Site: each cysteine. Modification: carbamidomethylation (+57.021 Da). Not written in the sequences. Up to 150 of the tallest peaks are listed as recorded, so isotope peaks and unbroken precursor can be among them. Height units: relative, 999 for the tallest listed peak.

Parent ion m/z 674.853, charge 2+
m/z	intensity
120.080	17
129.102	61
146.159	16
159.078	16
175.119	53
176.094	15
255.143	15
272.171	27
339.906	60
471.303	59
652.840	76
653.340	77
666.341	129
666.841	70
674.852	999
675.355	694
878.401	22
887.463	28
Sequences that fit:
1. TGFREGTEAKPR | highly likely
Modifications: none
Chemical formula: C57H93N19O19
Calculated mass: 1347.6895 Da
Matched intensity: 87%
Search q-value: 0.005
Observed mass: 1347.691 Da
Explained peaks:
674.852,precursor^2
675.355,precursor^2 iso1
666.341,precursor-17^2
666.841,precursor-17^2 iso1
471.303,y4
175.119,y1
887.463,y8
272.171,y2
878.401,b8
120.080,imm F
159.078,b2
255.143,y2-17

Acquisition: Sample: Arabidopsis thaliana. Recorded for this sample: material: seedlings; genotype: expressing LTi6b-GFP; treatment: control bait LTi6b-GFP; time: 10 days old; extract: GFP-Trap immunoprecipitation, on-bead trypsin digest. Proteins were cut into peptides with trypsin. Fragment spectra were generated by HCD and measured on Q Exactive.